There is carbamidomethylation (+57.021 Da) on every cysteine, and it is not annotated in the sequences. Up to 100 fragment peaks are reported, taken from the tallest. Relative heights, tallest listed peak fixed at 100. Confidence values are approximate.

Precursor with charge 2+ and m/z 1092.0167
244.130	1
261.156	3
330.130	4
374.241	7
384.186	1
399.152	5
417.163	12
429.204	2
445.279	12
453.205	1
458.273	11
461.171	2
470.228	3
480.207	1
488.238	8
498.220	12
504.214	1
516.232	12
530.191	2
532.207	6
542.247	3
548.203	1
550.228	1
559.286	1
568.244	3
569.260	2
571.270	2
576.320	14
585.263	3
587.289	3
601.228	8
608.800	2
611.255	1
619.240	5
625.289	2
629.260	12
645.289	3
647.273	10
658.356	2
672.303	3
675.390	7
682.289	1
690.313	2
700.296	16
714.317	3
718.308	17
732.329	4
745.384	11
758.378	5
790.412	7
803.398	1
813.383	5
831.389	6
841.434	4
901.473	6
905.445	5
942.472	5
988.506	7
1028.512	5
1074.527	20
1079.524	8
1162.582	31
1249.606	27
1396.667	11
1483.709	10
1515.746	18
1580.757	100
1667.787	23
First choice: GGLNSSSPSFSSSSGVSAEPSVR, probability 99%
Formula: C89H143N27O37
Matched intensity: 47%
Backbone bonds with an ion: 12 of 22
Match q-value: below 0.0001
Protein match: WD domain, G-beta repeat-containing protein (BN1205_105900, V4Z2Z7)
Species: Toxoplasma gondii
Annotation:
244.130	internal SGV
429.204	b5
458.273	y4
516.232	b6
585.263	b7-H2O
658.356	y6
690.313	y14-NH3++
745.384	y7
901.473	y9
988.506	y10
1162.582	y12
1249.606	y13
1396.667	y14
1483.709	y15
1580.757	y16
1667.787	y17

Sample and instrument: Species listed for the study: Homo sapiens and Toxoplasma gondii RH. The study tests whether the transcription factors AP2XII-1 and AP2XI-2 repress merozoite genes in Toxoplasma tachyzoites. Human fibroblasts were infected with an RH strain in which both factors carry auxin-inducible degrons. The cells were treated with indole-3-acetic acid for 24, 32 or 48 h or mock-treated, and whole-proteome changes were measured in three biological replicates per condition. Sample details: strain: RH AP2XII-1 mAID / AP2XI-2 mAID; material: infected human foreskin fibroblast cells; genotype: AP2XII-1 and AP2XI-2 conditional double knockdown (auxin-inducible degron); treatment: indole-3-acetic acid (AP2 depletion); time: 48 h; medium: DMEM with 10% fetal bovine serum. Enzymatic digestion was performed using trypsin. Data were collected on Q Exactive HF.